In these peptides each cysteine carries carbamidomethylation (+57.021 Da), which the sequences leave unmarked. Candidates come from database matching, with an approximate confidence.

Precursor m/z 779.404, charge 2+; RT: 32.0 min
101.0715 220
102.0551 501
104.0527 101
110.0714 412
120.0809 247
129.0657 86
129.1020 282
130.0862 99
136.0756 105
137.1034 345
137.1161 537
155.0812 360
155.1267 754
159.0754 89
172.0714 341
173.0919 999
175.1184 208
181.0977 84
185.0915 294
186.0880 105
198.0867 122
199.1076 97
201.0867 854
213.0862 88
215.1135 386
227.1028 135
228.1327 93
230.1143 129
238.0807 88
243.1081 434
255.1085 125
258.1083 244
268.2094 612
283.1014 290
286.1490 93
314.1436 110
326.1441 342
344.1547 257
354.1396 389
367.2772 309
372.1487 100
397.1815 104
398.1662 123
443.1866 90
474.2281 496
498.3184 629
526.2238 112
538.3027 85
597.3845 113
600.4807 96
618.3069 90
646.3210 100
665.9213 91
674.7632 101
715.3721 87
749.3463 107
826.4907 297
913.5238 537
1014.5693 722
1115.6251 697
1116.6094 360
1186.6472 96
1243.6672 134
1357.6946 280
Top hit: AEGGGATTSTQVMVIK(+8) (confidence 99%)
Mods: a heavy SILAC label on K16; Calculated mass: 1556.7960 Da; Matched intensity: 62%; Backbone bonds with an ion: 13 of 15; Protein's organism: Homo sapiens
Peak labels:
101.0715 220 Q immonium
102.0551 501 E immonium
104.0527 101 M immonium
110.0714 412 unassigned
120.0809 247 unassigned
129.0657 86 internal GA
129.1020 282 unassigned
130.0862 99 unassigned
136.0756 105 unassigned
137.1034 345 unassigned
137.1161 537 y1-H2O
155.0812 360 unassigned
155.1267 754 y1
159.0754 89 unassigned
172.0714 341 internal GGG
173.0919 999 a2
175.1184 208 unassigned
181.0977 84 unassigned
185.0915 294 unassigned
186.0880 105 internal GGA
198.0867 122 unassigned
199.1076 97 unassigned
201.0867 854 b2
213.0862 88 unassigned
215.1135 386 unassigned
227.1028 135 unassigned
228.1327 93 internal QV
230.1143 129 a3
238.0807 88 unassigned
243.1081 434 internal GGGA
255.1085 125 unassigned
258.1083 244 b3
268.2094 612 y2
283.1014 290 unassigned
286.1490 93 unassigned
314.1436 110 unassigned
326.1441 342 unassigned
344.1547 257 a5
354.1396 389 b5-H2O
367.2772 309 y3
372.1487 100 b5
397.1815 104 unassigned
398.1662 123 unassigned
443.1866 90 b6
474.2281 496 unassigned
498.3184 629 y4
526.2238 112 b7-H2O
538.3027 85 unassigned
597.3845 113 y5
600.4807 96 unassigned
618.3069 90 unassigned
646.3210 100 unassigned
665.9213 91 unassigned
674.7632 101 unassigned
715.3721 87 unassigned
749.3463 107 unassigned
826.4907 297 y7
913.5238 537 y8
1014.5693 722 y9
1115.6251 697 y10
1116.6094 360 unassigned
1186.6472 96 y11
1243.6672 134 y12
1357.6946 280 unassigned

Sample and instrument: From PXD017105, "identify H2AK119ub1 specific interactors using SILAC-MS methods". Source species: Homo sapiens. Digested with trypsin. Spectra were recorded on Q Exactive using HCD fragmentation.